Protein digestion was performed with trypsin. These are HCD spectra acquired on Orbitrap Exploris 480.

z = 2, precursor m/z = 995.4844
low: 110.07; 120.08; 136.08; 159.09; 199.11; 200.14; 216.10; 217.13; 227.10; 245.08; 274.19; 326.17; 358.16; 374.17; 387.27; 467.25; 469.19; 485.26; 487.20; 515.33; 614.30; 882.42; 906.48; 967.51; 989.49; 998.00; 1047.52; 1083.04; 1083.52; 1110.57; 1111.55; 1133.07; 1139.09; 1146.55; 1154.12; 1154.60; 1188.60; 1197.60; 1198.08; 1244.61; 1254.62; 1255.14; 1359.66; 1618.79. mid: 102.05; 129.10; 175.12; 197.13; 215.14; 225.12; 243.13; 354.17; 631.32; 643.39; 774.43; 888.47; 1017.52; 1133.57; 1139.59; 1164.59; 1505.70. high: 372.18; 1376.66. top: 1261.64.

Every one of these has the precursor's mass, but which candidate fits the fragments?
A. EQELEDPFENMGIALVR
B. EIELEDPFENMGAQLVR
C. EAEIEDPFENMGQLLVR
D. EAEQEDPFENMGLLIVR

Result: B, EIELEDPFENMGAQLVR. Ion matches (b and y): 3 for A, 18 for B, 3 for C and 3 for D.

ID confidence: firm, 99%
Marked peaks: 1261.64 y_11 | 1376.66 y_12 | 372.18 b_3 | 215.14 a_2 | 888.47 y_8 | 243.13 b_2 | 354.17 b_3-H2O | 643.39 y_6 | 1017.52 y_9 | 1505.70 y_13 | 225.12 b_2-H2O | 175.12 y_1 | 631.32 y_11++ | 774.43 y_7 | 102.05 a_1 | 1164.59 y_10 | 120.08 imm. F | 485.26 b_4 | 1618.79 y_14 | 487.20 ELED internal | 358.16 LED internal | 1244.61 y_11-NH3 | 467.25 b_4-H2O | 515.33 y_4 | 387.27 y_3 | 274.19 y_2 | 614.30 b_5 | 245.08 ED internal